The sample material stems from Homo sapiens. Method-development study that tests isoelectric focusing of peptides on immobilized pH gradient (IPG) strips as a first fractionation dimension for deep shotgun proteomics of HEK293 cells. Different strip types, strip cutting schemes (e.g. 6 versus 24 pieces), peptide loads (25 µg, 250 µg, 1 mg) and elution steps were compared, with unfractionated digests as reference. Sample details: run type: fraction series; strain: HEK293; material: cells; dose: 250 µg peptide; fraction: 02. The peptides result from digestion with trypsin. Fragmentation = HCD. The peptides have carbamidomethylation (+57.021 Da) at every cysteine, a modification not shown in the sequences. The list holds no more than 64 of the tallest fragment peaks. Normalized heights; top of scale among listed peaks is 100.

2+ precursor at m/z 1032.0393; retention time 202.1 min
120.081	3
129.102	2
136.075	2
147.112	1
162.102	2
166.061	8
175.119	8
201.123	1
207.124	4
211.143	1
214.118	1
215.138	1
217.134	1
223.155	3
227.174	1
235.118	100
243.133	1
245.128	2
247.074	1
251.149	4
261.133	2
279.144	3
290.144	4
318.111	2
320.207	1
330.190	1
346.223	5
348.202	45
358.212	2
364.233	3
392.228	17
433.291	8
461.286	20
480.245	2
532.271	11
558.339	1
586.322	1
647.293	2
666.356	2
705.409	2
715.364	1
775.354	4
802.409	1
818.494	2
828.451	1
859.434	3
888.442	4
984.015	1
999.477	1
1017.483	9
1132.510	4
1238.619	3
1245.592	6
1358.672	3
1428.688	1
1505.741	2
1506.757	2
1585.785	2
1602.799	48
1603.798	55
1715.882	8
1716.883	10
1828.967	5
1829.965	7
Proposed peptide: PHIIPFILDEIGADIEDR [firm]
Mods: none; Elemental formula: C94H147N23O29; Theoretical neutral mass: 2062.0735 Da; Intensity explained: 86%; Backbone bonds with an ion: 14 of 17; Protein: Pyrroline-5-carboxylate reductase 1, mitochondrial (PYCR1, P32322); Position in protein: 72-89; Taxon: Homo sapiens; Measured neutral mass: 2062.064 Da
Ion assignments:
imm F 120.081
y1 175.119
a2 207.124
internal IP 211.143
internal EI-28 215.138
internal PF-28 217.134
internal HI-28 223.155
internal II 227.174
b2 235.118
internal EI 243.133
internal PF 245.128
internal HI 251.149
y2 290.144
a3 320.207
b3-18 330.190
b3 348.202
internal IPF 358.212
internal HII 364.233
a4 433.291
b4 461.286
y4 532.271
b5 558.339
internal PFILD 586.322
y5 647.293
b6 705.409
internal PFILDE 715.364
y7 775.354
b7 818.494
y8 888.442
y9-18 999.477
y9 1017.483
y10 1132.510
y11 1245.592
y12 1358.672
y13 1505.741
y14-17 1585.785
y14 1602.799
y14 iso1 1603.798
y15 1715.882
y15 iso1 1716.883
y16 1828.967
y16 iso1 1829.965